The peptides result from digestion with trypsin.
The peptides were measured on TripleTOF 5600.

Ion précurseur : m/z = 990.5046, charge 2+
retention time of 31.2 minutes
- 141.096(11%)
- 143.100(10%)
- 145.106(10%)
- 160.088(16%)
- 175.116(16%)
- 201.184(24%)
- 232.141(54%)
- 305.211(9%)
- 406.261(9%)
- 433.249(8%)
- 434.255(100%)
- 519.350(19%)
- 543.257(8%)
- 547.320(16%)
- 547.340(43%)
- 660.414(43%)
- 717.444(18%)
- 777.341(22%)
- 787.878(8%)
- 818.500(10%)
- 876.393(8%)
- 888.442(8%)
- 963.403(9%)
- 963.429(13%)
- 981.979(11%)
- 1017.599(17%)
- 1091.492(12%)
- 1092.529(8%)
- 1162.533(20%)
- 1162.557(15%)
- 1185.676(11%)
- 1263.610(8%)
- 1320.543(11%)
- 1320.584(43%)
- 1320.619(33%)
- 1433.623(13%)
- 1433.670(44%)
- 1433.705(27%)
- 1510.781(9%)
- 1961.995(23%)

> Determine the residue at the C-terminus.
Arginine, symbol R.

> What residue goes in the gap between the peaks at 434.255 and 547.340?
Taking the difference yields 113.085, in agreement with leucine or isoleucine (L/I), residue mass 113.084.

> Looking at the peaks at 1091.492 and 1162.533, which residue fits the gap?
The distance between the peaks is 71.041, which fits the residue mass of alanine (A), 71.037.

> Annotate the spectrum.
y1+ = 175.12, y2+ = 232.14, intact tag = 305.21, a1+ = 406.26, b1+ = 434.26, a2+ = 519.35, y5-NH3+ = 543.26, b2+ = 547.34, b3+ = 660.41, b4+ = 717.44, y7+ = 777.34, b5+ = 818.50, y8+ = 876.39, y9+ = 963.43, prec-NH3++ = 981.98, b7+ = 1017.60, y10+ = 1091.49, y11+ = 1162.53, b9-H2O+ = 1185.68, y13+ = 1320.58, y14+ = 1433.67

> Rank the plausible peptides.
(+304.21)-EILGTAQSVGC(+57.02)NVDGR 0.99

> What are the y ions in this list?
y1, y2, y7, y8, y9, y10, y11, y13 and y14.